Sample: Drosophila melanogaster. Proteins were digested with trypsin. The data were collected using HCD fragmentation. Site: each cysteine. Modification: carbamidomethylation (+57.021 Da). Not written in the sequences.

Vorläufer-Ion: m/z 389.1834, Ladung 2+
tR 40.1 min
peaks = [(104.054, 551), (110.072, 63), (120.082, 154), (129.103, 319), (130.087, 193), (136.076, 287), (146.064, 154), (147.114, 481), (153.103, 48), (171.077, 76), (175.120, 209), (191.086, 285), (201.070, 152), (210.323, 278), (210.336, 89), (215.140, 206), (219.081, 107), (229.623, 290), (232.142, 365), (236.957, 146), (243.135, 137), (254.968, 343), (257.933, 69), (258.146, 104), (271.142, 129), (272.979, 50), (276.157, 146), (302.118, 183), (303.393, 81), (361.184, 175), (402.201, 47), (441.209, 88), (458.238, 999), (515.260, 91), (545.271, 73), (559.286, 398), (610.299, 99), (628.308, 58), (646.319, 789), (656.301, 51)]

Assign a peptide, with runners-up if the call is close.
MSTPEGR
Reliability: very high, 99%

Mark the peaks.
y1 +R = 175.12; y2 +G = 232.14; y3 +E = 361.18; y4 +P = 458.24; y4^2 = 229.62; y5 +T = 559.29; y6 +S = 646.32; b2 +MS = 219.08; y4-NH3 = 441.21; y5-H2O^2 = 271.14; y6-H2O = 628.31; b2-H2O = 201.07; b3-H2O = 302.12; a2 = 191.09; immonium M = 104.05

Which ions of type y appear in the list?
y1, y2, y3, y4, y5 and y6.